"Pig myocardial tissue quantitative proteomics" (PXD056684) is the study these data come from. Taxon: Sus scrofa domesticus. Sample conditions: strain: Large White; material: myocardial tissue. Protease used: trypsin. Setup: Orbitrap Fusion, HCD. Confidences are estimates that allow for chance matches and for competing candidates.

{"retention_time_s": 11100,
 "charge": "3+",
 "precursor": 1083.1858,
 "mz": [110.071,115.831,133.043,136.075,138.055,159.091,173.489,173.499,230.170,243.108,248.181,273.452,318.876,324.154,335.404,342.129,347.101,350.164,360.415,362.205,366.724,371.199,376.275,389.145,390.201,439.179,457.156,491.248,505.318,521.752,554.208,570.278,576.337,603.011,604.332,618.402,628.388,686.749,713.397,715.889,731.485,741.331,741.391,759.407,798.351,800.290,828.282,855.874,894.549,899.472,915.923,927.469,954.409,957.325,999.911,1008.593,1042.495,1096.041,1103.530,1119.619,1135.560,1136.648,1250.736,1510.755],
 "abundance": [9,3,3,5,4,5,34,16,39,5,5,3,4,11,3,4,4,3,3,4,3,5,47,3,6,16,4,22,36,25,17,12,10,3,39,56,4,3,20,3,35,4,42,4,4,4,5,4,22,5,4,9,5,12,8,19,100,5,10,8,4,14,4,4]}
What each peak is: y1 +K[+229.1629] = 376.275, y2 +E = 505.318, y3 +L = 618.402, y4 +I = 731.485, y5 +Y = 894.549, y6 +N = 1008.593, y7 +Q = 1136.648, y17(2+) = 1103.530, b1 +[+229.1629]-C[+57.0215] = 390.201, b2 +T = 491.248, b3 +L = 604.332, b4 +H = 741.391, b4(2+) = 371.199, b5 +W = 927.469, b6 +D = 1042.495, b6(2+) = 521.752, b7(2+) +P = 570.278, b11(2+) = 798.351, b15(2+) = 999.911, y7-NH3 = 1119.619, a1 = 362.205, a3 = 576.337, a4 = 713.397, a5 = 899.472, int. QN = 243.108, int. PPE = 324.154, int. PED = 342.129, int. GC[+57.0215]E = 347.101, int. DPPE = 439.179, int. PEDD = 457.156, int. PPEDD = 554.208, immonium H = 110.071, immonium C(cam) = 133.043, immonium Y = 136.075, immonium W = 159.091, cleaved tag = 230.170
Best candidate: [+229.1629]-C[+57.0215]TLHWDPPEDDGGC[+57.0215]EIQNYILEK[+229.1629] (near certain)
PTMs: a TMT 6/10/11-plex tag on the N-terminus, carbamidomethylation on C1, carbamidomethylation on C14 and a TMT 6/10/11-plex tag on K23
Precursor error: -0.4 ppm
Intensity explained: 81%
Residues the ladder does not order: P8-D11, G12-E15